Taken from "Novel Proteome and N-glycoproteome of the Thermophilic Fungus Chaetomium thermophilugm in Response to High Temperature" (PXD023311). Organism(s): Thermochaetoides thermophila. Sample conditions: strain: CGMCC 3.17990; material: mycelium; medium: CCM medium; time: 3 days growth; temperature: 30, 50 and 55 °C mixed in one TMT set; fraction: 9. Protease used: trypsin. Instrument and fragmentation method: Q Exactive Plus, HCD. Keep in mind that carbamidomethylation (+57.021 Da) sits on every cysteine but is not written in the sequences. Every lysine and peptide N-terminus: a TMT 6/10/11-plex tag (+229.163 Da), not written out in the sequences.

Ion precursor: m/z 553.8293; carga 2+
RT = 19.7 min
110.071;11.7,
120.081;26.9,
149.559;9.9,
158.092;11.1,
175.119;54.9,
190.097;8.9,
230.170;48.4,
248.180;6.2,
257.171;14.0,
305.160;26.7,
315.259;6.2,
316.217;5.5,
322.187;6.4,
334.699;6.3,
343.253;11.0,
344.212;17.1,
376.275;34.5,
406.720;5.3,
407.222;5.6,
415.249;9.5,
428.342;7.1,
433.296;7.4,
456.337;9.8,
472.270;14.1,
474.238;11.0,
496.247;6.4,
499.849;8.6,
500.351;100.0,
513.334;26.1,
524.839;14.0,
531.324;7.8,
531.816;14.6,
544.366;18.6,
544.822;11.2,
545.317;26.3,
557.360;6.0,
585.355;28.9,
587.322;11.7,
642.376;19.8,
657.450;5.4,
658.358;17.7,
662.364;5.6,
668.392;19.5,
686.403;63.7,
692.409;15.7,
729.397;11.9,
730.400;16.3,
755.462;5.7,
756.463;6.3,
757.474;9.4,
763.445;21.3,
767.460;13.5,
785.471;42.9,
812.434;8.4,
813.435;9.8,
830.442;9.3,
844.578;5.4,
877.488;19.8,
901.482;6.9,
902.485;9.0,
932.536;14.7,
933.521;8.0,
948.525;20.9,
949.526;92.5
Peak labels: 686.403 [b(5)] | 175.119 [y(1)] | 230.170 [tag ion] | 785.471 [b(6)] | 585.355 [b(4)] | 120.081 [imm. F] | 305.160 [y(2)-NH3] | 545.317 [p-NH3^2] | 763.445 [y(7)] | 668.392 [b(5)-H2O] | 344.212 [b(1)] | 692.409 [y(6)] | 932.536 [b(7)] | 472.270 [b(3)] | 767.460 [b(6)-H2O] | 544.822 [p-H2O^2] | 158.092 [y(1)-NH3] | 415.249 [b(2)] | 757.474 [a(6)] | 322.187 [y(2)] | 557.360 [a(4)] | 316.217 [a(1)]
Best match: NAGLTVFR (secure, 99%)
PTMs: only the fixed ones | Molecular formula: C47[13C]4H84N13[15N]O13 | Calculated mass: 1105.6447 Da | Bond coverage: 7 of 7 | Order not fixed by the main ion series: none